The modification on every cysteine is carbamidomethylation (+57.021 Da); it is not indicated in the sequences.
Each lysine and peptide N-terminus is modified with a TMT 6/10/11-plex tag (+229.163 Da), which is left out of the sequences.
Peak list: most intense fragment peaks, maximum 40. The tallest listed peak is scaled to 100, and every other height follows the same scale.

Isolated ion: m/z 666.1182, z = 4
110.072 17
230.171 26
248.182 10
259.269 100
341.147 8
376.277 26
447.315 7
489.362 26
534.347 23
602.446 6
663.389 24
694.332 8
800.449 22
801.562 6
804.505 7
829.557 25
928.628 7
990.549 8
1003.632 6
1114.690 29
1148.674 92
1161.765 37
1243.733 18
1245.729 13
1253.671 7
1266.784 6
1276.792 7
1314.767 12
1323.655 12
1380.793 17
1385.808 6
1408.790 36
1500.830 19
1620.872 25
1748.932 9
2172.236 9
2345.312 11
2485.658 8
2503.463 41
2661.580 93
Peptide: IKEFGDPYPDQLHESAK - 99%
Share of listed intensity explained: 44%
Protein match: Coproporphyrin III ferrochelatase (cpfC, P32396)
Taxon: Bacillus subtilis
Stretches of unproven order: I1-E3, F4-D6, P9-D10
Fragment ions: 1148.674 b(6) | 1408.790 b(8) | 230.171 tag ion | 376.277 y(1) | 1620.872 b(10) | 829.557 b(3) | 663.389 y(4) | 534.347 y(3) | 800.449 y(5) | 1380.793 a(8) | 110.072 H immonium | 1245.729 b(7) | 1748.932 b(11) | 341.147 int. PDQ | 1253.671 y(9) | 447.315 y(2) | 801.562 a(3)

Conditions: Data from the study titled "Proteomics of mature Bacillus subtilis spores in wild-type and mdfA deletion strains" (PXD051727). The origin of the sample is Bacillus subtilis PY79. Conditions of this sample: strain: PY79; material: mature spores; extract: high pH reversed-phase peptide fraction; fraction: 4. Proteins were cut into peptides with trypsin. Mass spectrometer used: Orbitrap Fusion.